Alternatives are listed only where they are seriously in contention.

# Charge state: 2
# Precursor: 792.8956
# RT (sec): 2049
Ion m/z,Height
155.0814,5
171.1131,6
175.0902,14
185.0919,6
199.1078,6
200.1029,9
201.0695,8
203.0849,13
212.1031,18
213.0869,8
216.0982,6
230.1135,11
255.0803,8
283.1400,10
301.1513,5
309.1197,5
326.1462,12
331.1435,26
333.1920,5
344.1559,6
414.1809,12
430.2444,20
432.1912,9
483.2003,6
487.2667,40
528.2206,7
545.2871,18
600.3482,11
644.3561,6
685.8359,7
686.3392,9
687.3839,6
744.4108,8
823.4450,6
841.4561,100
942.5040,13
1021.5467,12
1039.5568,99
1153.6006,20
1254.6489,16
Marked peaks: 155.0814 -> PG internal, 171.1131 -> LG internal, 175.0902 -> a2, 199.1078 -> PT internal, 200.1029 -> AQ internal, 203.0849 -> b2, 212.1031 -> NP internal, 216.0982 -> TN internal, 230.1135 -> QT internal, 283.1400 -> AQT-H2O internal, 301.1513 -> AQT internal, 326.1462 -> QTN-H2O internal, 331.1435 -> b3, 333.1920 -> y2, 344.1559 -> QTN internal, 414.1809 -> b4-H2O, 430.2444 -> y3, 432.1912 -> b4, 487.2667 -> y4, 528.2206 -> b5-H2O, 600.3482 -> y5, 687.3839 -> y6, 744.4108 -> y7, 823.4450 -> y8-H2O, 841.4561 -> y8, 942.5040 -> y9, 1021.5467 -> y10-H2O, 1039.5568 -> y10, 1153.6006 -> y11, 1254.6489 -> y12
Match: MAQTNPTPGSLGPWK
ID confidence: secure
Chemical formula: C70H109N19O21S
Theoretical neutral mass: 1583.7766 Da
Precursor error: +0.0 ppm
Bond coverage: 12 of 14
Source protein: Beta-crystallin A3 (CRYBA1, P05813)
Organism: Homo sapiens
Neutral mass: 1583.777 Da

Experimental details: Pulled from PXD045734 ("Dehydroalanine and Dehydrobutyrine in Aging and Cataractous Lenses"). Taxonomy: Homo sapiens. Experimental condition: material: lens fiber cells; extract: urea-insoluble fraction. Digestion was done with trypsin. The peptide ions were fragmented by HCD; the mass spectrometer was Q Exactive.